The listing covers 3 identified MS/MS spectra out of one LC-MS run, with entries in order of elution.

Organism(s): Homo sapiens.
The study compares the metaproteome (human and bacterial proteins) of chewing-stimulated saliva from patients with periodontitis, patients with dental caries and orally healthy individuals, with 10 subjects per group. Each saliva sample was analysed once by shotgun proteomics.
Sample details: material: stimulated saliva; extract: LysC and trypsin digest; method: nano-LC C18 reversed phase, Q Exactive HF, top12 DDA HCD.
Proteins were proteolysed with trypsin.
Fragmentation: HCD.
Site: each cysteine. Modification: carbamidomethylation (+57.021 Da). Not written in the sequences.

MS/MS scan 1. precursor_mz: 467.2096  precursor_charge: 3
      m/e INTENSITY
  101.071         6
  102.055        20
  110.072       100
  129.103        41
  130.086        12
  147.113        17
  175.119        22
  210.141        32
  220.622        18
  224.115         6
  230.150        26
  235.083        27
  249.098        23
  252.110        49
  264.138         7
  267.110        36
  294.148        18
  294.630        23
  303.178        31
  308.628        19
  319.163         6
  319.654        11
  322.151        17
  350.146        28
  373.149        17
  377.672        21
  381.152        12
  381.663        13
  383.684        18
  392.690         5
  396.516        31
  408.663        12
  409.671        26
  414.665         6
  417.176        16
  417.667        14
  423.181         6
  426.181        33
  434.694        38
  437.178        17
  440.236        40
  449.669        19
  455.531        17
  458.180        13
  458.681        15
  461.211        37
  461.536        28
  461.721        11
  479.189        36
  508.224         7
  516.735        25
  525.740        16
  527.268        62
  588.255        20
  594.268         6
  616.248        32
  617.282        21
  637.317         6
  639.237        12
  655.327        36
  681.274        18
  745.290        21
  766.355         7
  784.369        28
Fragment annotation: 110.072 -> imm(H); 527.268 -> y4; 440.236 -> y3; 655.327 -> y5; 267.110 -> internal HE; 479.189 -> b4; 616.248 -> b5; 303.178 -> y2; 396.516 -> y9^3; 784.369 -> y6; 350.146 -> b3; 461.536 -> p-17^3; 516.735 -> y8-18^2; 249.098 -> internal HE-18; 175.119 -> y1; 745.290 -> b6; 588.255 -> a5; 102.055 -> imm(E); 308.628 -> b5^2; 220.622 -> y3^2; 383.684 -> y6-18^2; 322.151 -> a3; 437.178 -> b7^2; 373.149 -> b6^2; 525.740 -> y8^2; 319.654 -> y5-17^2; 264.138 -> y4^2; 766.355 -> y6-18; 101.071 -> imm(Q); 319.163 -> y5-18^2; 594.268 -> y9^2; 637.317 -> y5-18; 392.690 -> y6^2
Sequence: (pyro)-QTHEHEQSHQR (99%)
Calculated monoisotopic mass: 1398.6025 Da
Measured neutral mass: 1398.607 Da
Stretches of unproven order: Q1-T2

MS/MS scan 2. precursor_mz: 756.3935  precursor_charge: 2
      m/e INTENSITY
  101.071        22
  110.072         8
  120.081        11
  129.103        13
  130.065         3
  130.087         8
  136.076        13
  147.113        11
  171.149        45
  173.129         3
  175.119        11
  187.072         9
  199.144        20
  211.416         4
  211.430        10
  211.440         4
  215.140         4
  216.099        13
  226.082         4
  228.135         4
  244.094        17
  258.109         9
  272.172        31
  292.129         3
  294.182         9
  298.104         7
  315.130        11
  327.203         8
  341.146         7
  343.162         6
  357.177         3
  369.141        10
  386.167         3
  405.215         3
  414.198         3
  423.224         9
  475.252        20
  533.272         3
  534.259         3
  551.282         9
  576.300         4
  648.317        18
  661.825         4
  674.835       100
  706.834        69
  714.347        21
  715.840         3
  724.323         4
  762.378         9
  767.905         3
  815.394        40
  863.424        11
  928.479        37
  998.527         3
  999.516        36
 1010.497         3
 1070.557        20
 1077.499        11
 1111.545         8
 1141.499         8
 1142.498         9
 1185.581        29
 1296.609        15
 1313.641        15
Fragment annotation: 171.149 -> a2; 815.394 -> y6; 928.479 -> y7; 999.516 -> y8; 1185.581 -> y10; 101.071 -> imm(Q); 714.347 -> y5; 1070.557 -> y9; 199.144 -> b2; 648.317 -> y11-18^2; 244.094 -> internal QD; 1296.609 -> y11-17; 1313.641 -> y11; 136.076 -> imm(Y); 129.103 -> y1-18; 216.099 -> internal QD-28; 315.130 -> internal QDA; 120.081 -> imm(F); 147.113 -> y1; 187.072 -> internal DA; 294.182 -> y2; 551.282 -> y4; 258.109 -> internal QQ(deam); 423.224 -> y3; 327.203 -> b3; 130.087 -> y1-17; 343.162 -> internal VQD; 215.140 -> internal LT; 228.135 -> internal VQ; 533.272 -> y4-18; 386.167 -> internal QDAA; 414.198 -> internal VQDA; 405.215 -> y3-18; 292.129 -> internal YQ; 534.259 -> y4-17
Sequence: VVQDAALTYQQ(deam)FK (98%)
Calculated monoisotopic mass: 1510.7668 Da
Measured neutral mass: 1510.772 Da
Stretches of unproven order: none

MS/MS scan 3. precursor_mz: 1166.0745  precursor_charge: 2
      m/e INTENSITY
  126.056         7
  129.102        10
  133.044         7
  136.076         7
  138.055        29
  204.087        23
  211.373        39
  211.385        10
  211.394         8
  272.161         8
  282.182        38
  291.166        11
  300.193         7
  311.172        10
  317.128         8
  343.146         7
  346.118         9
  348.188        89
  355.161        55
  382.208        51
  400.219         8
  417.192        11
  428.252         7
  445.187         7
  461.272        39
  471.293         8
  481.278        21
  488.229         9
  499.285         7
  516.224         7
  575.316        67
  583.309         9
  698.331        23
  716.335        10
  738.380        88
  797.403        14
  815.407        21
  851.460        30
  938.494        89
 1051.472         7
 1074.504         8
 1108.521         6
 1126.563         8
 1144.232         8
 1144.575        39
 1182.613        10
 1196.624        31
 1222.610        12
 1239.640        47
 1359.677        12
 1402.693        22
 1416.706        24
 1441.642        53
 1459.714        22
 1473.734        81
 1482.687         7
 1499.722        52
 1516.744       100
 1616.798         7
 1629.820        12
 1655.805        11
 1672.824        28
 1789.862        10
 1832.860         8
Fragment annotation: 1516.744 -> y15; 348.188 -> y4; 938.494 -> y9; 738.380 -> y7; 575.316 -> y6; 1499.722 -> y15-17; 1239.640 -> y12; 461.272 -> y5; 282.182 -> b3-18; 851.460 -> y8; 1672.824 -> y17; 698.331 -> b8-18; 1402.693 -> y13; 1459.714 -> y14; 815.407 -> b9; 481.278 -> b6-18; 1222.610 -> y12-17; 1655.805 -> y17-17; 291.166 -> y3; 129.102 -> y1-18; 1182.613 -> y11; 716.335 -> b8; 346.118 -> internal GACG; 317.128 -> internal CGV; 1074.504 -> b12-18; 471.293 -> a6; 1832.860 -> y18; 272.161 -> internal SLA; 428.252 -> b5; 499.285 -> b6; 300.193 -> b3; 133.044 -> imm(C(cam)); 136.076 -> imm(Y)
Sequence: VSLAGACGVGGYGSR(cit)SLYNLGGSK (99%)
Calculated monoisotopic mass: 2330.1325 Da
Measured neutral mass: 2330.134 Da
Stretches of unproven order: V1-L3, A4-G5, S14-R15, G22-K24